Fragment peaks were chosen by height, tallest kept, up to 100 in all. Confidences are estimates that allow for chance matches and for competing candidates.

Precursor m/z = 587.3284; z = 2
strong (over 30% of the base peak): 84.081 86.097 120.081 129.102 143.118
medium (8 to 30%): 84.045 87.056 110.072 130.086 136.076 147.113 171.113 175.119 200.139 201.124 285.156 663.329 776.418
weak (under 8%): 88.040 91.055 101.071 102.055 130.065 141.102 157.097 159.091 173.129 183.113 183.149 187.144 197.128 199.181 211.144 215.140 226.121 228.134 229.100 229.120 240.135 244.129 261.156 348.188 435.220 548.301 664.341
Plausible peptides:
* GLNILDLSSNK (confident)
Molecular formula: C50H88N14O18; Error: +1.8 ppm; Bond coverage: 9 of 10; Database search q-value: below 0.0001; Order taken from the database: G1-L2
Assignments:
84.081 immonium K-NH3
86.097 immonium L/I
87.056 immonium N
88.040 immonium D
129.102 y1-H2O
130.086 y1-NH3
143.118 a2
147.113 y1
171.113 b2
173.129 LS-CO internal
183.113 LS-H2O internal
200.139 LN-CO internal
201.124 LS internal
228.134 LN internal
229.120 LD internal
244.129 y2-NH3
261.156 y2
285.156 b3
348.188 y3
435.220 y4
548.301 y5
663.329 y6
776.418 y7

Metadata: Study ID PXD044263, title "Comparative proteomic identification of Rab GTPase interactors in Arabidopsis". The sample derives from Arabidopsis thaliana. Sample conditions: strain: Col-0; material: roots; treatment: naphthyl acetic acid; dose: 5 µM; time: 3 days after treatment (17 days growth); medium: 0.3x Murashige and Skoog, 1% sucrose, liquid; extract: anti-GFP co-immunoprecipitation of crosslinked microsomes. Digestion protease: trypsin. Instrument used: Q Exactive.